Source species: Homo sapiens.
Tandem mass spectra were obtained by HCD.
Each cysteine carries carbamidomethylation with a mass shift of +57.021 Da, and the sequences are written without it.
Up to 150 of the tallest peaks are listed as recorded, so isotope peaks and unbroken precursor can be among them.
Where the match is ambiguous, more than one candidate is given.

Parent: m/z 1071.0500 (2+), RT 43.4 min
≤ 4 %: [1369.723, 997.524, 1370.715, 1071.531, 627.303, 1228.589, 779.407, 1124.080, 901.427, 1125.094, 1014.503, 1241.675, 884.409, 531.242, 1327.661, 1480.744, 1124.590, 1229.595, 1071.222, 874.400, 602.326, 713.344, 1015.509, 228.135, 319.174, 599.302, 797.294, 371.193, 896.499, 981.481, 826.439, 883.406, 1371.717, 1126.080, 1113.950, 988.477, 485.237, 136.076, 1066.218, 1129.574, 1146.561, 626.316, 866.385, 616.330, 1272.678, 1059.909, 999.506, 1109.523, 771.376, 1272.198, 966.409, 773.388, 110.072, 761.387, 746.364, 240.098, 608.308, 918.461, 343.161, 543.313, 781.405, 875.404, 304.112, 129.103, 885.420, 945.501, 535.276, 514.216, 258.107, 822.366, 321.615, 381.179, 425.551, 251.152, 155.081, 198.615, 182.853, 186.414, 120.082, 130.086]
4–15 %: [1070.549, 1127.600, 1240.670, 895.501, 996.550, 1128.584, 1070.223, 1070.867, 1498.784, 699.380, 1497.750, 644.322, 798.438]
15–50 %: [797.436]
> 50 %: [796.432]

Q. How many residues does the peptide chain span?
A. A total of 20 residues.

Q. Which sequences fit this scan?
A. STDLNIQEIMTVPPPSVSGR [99%]

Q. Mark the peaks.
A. 319.174 = y3+, 602.326 = y6+, 699.380 = y7+, 796.432 = y8+, 895.501 = y9+, 996.550 = y10+, 1127.600 = y11+, 1240.670 = y12+, 1369.723 = y13+, 304.112 = b3+, 531.242 = b5+, 644.322 = b6+, 901.427 = b8+, 1014.503 = b9+, 779.407 = y8-NH3+, 1480.744 = y14-NH3+, 514.216 = b5-NH3+, 626.316 = b6-H2O+, 627.303 = b6-NH3+, 883.406 = b8-H2O+, 884.409 = b8-NH3+, 1228.589 = b11-H2O+, 1327.661 = b12-H2O+, 616.330 = a6+, 228.135 = int LN, 240.098 = int QE-H2O, 258.107 = int QE, 343.161 = int DLN, 371.193 = int IQE, 485.237 = int NIQE, 797.436 = y8+ isotope, 798.438 = y8+ 2nd isotope, 896.499 = y9+ isotope, 1015.509 = b9+ isotope, 1229.595 = b11-H2O+ isotope, 1241.675 = y12+ isotope, 1370.715 = y13+ isotope, 1371.717 = y13+ 2nd isotope

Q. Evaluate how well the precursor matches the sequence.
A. With a calculated m/z of 1071.0490, the error comes to +0.9 ppm.

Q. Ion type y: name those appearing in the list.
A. y3, y6, y7, y8, y9, y10, y11, y12 and y13.

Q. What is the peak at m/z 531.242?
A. Ion b5+ is the peak at m/z 531.242: the first 5 residues (STDLN), charge 1+.

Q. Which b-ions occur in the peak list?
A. b3, b5, b6, b8 and b9.